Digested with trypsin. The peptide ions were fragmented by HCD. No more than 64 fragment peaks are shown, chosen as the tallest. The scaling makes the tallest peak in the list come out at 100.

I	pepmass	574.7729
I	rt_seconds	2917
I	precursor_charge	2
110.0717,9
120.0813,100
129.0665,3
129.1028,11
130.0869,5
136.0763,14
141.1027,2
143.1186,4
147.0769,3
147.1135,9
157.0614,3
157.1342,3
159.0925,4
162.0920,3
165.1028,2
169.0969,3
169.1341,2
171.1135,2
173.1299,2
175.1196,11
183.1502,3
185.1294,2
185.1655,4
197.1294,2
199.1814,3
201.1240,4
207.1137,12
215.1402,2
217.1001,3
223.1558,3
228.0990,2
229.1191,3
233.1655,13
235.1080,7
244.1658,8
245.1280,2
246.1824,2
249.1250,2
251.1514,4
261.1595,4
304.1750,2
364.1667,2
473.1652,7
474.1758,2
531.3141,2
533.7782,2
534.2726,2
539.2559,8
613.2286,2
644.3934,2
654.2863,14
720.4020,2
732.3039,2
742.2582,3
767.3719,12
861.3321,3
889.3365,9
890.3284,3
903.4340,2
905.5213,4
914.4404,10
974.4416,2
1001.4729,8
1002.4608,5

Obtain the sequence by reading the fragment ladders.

The neutral mass of the precursor (m/z 574.7729, 2+) is 1147.531 Da.

In the y series, reading runs from the C-terminus and begins at water plus a proton (19.018):
y1 175.1196: +156.1018 = R
y 539.2559: +364.1363 = residues left unassigned
y 654.2863: +115.0304 = D
y 767.3719: +113.0856 = L/I
y 914.4404: +147.0685 = F
y 1001.4729: +87.0325 = S
Subtracting the last y ion from MH+: 147.07 = F

Partial sequence: FSFLD[364.1363 Da]R. Leu and Ile weigh the same, so both are written L.

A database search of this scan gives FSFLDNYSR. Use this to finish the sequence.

364.1363 = NYS (calculated 364.138)
Calculated mass 1147.530 Da; observed 1147.531 Da.

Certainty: 99%
Explained peaks: 120.08 imm(F) | 654.29 y(5) | 136.08 imm(Y) | 233.17 internal FL-CO | 767.37 y(6) | 207.11 a(2) | 175.12 y(1) | 914.44 y(7) | 539.26 y(4) | 1001.47 y(8) | 235.11 b(2) | 201.12 internal LD-CO | 261.16 internal FL | 229.12 internal LD | 217.10 b(2)-H2O | 245.13 y(2)-NH3 | 364.17 b(3)-H2O